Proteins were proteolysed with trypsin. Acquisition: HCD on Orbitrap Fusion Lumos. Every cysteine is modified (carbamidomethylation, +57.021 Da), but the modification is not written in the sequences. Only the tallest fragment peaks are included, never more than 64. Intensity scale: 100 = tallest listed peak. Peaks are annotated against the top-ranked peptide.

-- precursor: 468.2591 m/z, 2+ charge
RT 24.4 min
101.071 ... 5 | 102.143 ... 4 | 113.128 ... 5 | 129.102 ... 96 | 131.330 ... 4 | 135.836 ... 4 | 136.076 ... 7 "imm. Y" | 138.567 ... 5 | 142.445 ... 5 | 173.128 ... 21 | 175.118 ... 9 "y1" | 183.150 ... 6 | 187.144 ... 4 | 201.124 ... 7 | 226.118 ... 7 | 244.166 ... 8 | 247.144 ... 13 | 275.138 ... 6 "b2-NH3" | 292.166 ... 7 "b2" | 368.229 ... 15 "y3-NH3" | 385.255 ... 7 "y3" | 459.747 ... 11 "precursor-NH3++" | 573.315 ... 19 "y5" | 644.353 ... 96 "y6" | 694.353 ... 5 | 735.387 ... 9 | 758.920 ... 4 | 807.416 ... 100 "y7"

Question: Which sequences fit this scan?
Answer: KYAGMPIR
P(correct): 99%